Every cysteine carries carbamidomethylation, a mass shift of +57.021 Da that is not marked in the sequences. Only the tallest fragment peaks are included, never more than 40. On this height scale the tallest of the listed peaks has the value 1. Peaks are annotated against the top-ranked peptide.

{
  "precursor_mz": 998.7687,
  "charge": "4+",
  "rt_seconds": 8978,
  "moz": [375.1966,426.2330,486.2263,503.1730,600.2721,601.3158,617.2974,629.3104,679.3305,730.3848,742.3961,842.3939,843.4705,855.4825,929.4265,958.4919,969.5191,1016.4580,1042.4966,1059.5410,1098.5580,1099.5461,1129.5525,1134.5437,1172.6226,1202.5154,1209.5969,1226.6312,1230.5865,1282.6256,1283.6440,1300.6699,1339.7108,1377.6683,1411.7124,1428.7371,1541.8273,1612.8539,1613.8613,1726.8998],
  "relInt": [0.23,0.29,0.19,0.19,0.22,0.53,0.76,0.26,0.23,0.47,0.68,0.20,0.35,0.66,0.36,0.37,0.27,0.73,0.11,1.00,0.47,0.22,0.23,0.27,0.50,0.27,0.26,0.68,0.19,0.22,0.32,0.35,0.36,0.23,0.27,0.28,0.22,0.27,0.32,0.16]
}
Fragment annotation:
y3 375.1966
y5 617.2974
y6 730.3848
y7 843.4705
y8 958.4919
y9 1059.5410
y10 1172.6226
y11 1300.6699
y12 1428.7371
y13 1541.8273
y14 1612.8539
y23 2+ 1283.6440
b5 629.3104
b6 742.3961
b7 855.4825
b8 969.5191
b9 1098.5580
b10 1226.6312
b11 1339.7108
y4-NH3 486.2263
y5-NH3 600.2721
y9-NH3 1042.4966
y12-NH3 1411.7124
b10-NH3 1209.5969
a5 601.3158
int PTNL 426.2330
y14 M+1 1613.8613
Best hit: KELEEIINEQISEGNDPTNLIALQQITDLLNQNNK
ID confidence: almost certain
Mods: none
Molecular formula: C170H283N47O63
Intensity explained: 75%
Cleavages seen: 19 of 34
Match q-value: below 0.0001
Neutral mass: 3991.046 Da
Order taken from the database: K1-E5, E13-I21, N31-Q32, N33-K35

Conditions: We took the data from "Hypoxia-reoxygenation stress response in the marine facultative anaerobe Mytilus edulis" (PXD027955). organism=Mytilus edulis. Sample conditions: material: digestive gland mitochondria; extract: phosphoprotein enrichment; treatment: hypoxia-reoxygenation (10 min anoxia, 15 min reoxygenation). Digestion enzyme: trypsin. Instrument of acquisition: Q Exactive.